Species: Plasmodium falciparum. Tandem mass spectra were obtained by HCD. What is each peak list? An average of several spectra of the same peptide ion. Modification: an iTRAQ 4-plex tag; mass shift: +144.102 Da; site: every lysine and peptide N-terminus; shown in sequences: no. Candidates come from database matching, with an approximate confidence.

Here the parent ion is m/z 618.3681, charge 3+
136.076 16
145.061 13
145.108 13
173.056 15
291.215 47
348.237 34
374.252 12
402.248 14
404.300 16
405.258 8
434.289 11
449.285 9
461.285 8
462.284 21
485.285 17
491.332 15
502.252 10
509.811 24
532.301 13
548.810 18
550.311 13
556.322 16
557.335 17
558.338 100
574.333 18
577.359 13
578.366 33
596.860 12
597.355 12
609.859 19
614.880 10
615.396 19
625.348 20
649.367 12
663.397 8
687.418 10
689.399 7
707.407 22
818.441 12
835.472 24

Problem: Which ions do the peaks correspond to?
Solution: 291.215 (y1) | 348.237 (y2) | 449.285 (y3) | 649.367 (y5) | 461.285 (y6²⁺) | 509.811 (y7²⁺) | 558.338 (y8²⁺) | 614.880 (y9²⁺) | 462.284 (b3) | 625.348 (b4) | 434.289 (a3) | 597.355 (a4) | 574.333 (internal KAET) | 136.076 (imm. Y) | 145.108 (whole tag)

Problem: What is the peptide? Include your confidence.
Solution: FAVYLPPKAETGK
ID confidence: 99%

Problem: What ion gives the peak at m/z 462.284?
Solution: That peak, m/z 462.284, is b3: the first 3 residues (FAV), charge 1+.

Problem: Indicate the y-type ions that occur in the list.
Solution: y1, y2, y3, y5, y6, y7, y8 and y9.

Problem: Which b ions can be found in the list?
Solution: b3 and b4.